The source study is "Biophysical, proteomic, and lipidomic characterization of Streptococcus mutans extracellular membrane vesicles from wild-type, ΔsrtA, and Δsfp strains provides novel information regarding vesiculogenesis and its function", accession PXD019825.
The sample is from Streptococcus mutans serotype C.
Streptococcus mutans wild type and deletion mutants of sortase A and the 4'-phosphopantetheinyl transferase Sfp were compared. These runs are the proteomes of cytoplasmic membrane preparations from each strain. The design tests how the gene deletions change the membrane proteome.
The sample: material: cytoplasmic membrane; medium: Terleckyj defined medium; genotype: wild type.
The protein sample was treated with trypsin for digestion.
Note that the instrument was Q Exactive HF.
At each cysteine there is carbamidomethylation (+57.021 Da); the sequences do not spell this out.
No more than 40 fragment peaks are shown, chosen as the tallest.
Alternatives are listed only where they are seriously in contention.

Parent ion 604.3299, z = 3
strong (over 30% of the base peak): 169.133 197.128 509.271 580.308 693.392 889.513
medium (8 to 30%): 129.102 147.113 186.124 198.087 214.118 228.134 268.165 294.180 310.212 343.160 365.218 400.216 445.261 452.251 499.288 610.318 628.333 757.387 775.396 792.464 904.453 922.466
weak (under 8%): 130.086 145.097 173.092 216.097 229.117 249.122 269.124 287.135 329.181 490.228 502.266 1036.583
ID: ATINVEFFPVLAGSAFK, confident
Mods: none
Formula: C87H131N19O23
Precursor error: +0.7 ppm
Matched intensity: 97%
Bond coverage: 14 of 16
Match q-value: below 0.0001
Taxon: Streptococcus mutans
Measured neutral mass: 1809.968 Da
Annotation: {"129.102": "y_1-H2O", "130.086": "y_1-NH3", "145.097": "a_2", "147.113": "y_1", "169.133": "PV-CO internal", "173.092": "b_2", "186.124": "NV-CO internal", "197.128": "PV internal", "198.087": "AGS-H2O internal", "214.118": "NV internal", "216.097": "AGS internal", "228.134": "IN internal", "229.117": "VE internal", "268.165": "b_3-H2O", "287.135": "AGSA internal", "294.180": "y_2", "310.212": "PVL internal", "329.181": "TIN internal", "343.160": "NVE internal", "365.218": "y_3", "400.216": "b_4", "445.261": "y_9++", "452.251": "y_4", "490.228": "NVEF internal", "499.288": "b_5", "509.271": "y_5", "580.308": "y_6", "610.318": "b_6-H2O", "628.333": "b_6", "693.392": "y_7", "757.387": "b_7-H2O", "775.396": "b_7", "792.464": "y_8", "889.513": "y_9", "904.453": "b_8-H2O", "922.466": "b_8", "1036.583": "y_10"}